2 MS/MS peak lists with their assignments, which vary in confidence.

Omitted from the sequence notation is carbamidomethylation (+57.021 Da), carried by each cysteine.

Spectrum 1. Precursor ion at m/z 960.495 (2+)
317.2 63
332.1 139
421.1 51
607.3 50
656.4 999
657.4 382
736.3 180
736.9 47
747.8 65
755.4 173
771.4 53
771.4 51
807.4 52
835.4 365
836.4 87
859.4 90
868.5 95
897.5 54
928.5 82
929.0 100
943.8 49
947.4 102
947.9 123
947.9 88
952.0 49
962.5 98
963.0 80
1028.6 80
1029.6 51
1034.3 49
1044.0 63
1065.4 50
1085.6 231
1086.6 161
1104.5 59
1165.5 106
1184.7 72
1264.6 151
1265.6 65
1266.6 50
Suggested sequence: LAM[Oxidation]LCMVGCIVPELLGK - favoured or LAMLCM[Oxidation]VGCIVPELLGK - outside chance
Positional isomers that this scan does not fully resolve.
Measured neutral mass: 1918.975 Da
Explained peaks, taking the likeliest candidate:
  317.2 y3+
  332.1 b3+
  656.4 y6+
  657.4 y6+ 13C
  736.3 b6+
  755.4 y7+
  807.4 a7+
  835.4 b7+
  836.4 b7+ 13C
  868.5 y8+
  1028.6 y9+
  1029.6 y9+ 13C
  1034.3 b9-H2O+
  1085.6 y10+
  1086.6 y10+ 13C
  1165.5 b10+
  1184.7 y11+
  1264.6 b11+
  1265.6 b11+ 13C

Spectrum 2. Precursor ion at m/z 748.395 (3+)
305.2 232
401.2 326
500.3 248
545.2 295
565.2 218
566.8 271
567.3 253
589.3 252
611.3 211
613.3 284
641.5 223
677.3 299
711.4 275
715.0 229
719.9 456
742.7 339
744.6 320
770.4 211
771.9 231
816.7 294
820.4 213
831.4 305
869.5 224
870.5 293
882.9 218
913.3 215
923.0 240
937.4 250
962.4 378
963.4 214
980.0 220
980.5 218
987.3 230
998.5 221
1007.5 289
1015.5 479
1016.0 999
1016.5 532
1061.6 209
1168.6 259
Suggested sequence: NGRLAM[Oxidation]TAMLGLEVQSHITGK - favoured or NGRLAMTAM[Oxidation]LGLEVQSHITGK - outside chance or NGRLAMTAM[Oxidation]LGLEVQSHLTGK - outside chance
Measured neutral mass: 2242.163 Da
Explained peaks, taking the likeliest candidate:
  305.2 y3+
  401.2 y4-NH3+
  566.8 b11++
  641.5 y12++
  770.4 y7+
  831.4 b8+
  869.5 y8+
  913.3 b17++
  962.4 b9+
  963.4 b9+ 13C
  980.5 y9-H2O+
  998.5 y9+
  1168.6 y11+

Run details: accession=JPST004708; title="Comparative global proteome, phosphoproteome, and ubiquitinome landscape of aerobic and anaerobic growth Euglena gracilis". The biological material was derived from Euglena gracilis. Sample conditions: strain: NIES-48; material: cells; treatment: aerobic; medium: nitrogen-free modified Cramer-Myers medium pH 3.5; extract: K-epsilon-GG ubiquitin remnant peptide enrichment; method: timsTOF HT, 60 min gradient, DDA. Enzyme: trypsin. Fragment tolerance: 0.5 m/z.